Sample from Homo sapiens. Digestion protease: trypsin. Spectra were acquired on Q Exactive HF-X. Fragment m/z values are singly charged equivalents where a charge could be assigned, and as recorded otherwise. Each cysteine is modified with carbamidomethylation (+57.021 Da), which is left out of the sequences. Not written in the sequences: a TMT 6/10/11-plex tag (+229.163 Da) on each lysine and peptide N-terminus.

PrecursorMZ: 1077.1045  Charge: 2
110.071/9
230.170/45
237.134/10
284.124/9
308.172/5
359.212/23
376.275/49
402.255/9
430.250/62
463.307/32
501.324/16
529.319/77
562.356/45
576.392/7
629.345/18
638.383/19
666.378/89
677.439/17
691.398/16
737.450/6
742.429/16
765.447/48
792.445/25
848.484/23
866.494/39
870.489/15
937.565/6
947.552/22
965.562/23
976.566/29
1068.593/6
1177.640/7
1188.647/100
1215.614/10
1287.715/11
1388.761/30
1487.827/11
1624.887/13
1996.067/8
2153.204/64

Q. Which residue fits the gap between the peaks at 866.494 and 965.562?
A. The gap is 99.068, which matches valine (V), residue mass 99.068.

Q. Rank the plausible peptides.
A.
  EAVHVTVPDAITEWK - secure, 99%

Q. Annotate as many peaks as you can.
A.
Imm-H	110.071
whole tag	230.170
int VH	237.134
int PDA	284.124
int AVH	308.172
b1	359.212
y1	376.275
a2	402.255
b2	430.250
a3	501.324
b3	529.319
y2	562.356
a4	638.383
b4	666.378
y3	691.398
a5	737.450
b5	765.447
y4	792.445
b6-H2O	848.484
b6	866.494
a7	937.565
b7-H2O	947.552
b7	965.562
y6	976.566
p-NH3 2+	1068.593
b9	1177.640
y8	1188.647
y9	1287.715
y10	1388.761
y11	1487.827
y12	1624.887
p	2153.204

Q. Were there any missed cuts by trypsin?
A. No, none.

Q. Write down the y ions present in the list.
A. y1, y2, y3, y4, y6, y8, y9, y10, y11 and y12.

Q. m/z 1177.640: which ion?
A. m/z 1177.640 corresponds to b9, i.e. the first 9 residues (EAVHVTVPD), charge 1+.

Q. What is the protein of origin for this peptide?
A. Alpha-2-macroglobulin-like protein 1 (A2ML1, A8K2U0), residues 750 to 764.